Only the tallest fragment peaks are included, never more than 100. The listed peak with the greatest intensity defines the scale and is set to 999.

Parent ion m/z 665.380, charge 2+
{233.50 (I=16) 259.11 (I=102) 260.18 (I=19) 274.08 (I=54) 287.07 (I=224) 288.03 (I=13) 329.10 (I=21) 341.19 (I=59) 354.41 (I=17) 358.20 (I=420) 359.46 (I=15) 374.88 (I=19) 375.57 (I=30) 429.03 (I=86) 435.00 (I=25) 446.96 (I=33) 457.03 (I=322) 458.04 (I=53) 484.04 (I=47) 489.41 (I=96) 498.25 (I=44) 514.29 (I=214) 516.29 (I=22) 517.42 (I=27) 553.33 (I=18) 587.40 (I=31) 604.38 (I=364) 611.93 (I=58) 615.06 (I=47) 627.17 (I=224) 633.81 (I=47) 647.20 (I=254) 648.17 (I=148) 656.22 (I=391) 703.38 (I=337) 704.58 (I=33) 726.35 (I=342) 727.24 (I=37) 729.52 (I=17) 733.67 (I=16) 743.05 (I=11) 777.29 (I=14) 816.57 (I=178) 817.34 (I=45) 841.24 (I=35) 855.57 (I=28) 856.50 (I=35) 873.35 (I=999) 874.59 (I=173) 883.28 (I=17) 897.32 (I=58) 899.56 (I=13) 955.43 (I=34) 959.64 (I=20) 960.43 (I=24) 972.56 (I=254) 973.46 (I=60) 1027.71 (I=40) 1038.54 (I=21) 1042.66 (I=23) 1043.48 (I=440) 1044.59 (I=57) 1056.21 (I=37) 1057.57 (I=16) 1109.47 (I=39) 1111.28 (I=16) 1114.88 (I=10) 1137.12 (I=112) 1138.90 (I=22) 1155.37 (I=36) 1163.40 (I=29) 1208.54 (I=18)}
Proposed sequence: [Delta:H(2)C(2)]-FLAVGLVDNTVR
Confidence: strong
Monoisotopic mass: 1328.7452 Da; Explained intensity: 73%; Bonds covered: 8 of 11; Protein: Splicing factor 3B subunit 3 (SF3B3, Q15393); Protein positions: 604-615; Neutral mass: 1328.745 Da
Ion assignments: [(274.08, "y2"), (489.41, "y4"), (604.38, "y5"), (703.38, "y6"), (816.57, "y7"), (873.35, "y8"), (972.56, "y9"), (1043.48, "y10"), (287.07, "b2"), (358.20, "b3"), (457.03, "b4"), (514.29, "b5"), (627.17, "b6"), (726.35, "b7"), (587.40, "y5-NH3"), (855.57, "y8-H2O"), (856.50, "y8-NH3"), (1038.54, "b10-H2O"), (259.11, "a2"), (656.22, "prec-H2O++"), (458.04, "b4 13C"), (727.24, "b7 13C"), (973.46, "y9 13C"), (1044.59, "y10 13C")]

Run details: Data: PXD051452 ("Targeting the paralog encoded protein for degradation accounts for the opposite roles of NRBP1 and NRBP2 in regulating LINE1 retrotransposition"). Taxonomy: Homo sapiens. Sample conditions: strain: MCF-7; material: cells; extract: immunoprecipitate, in-gel trypsin digest. The sample was digested using trypsin. MS2 resolution: low (0.5 m/z tolerance).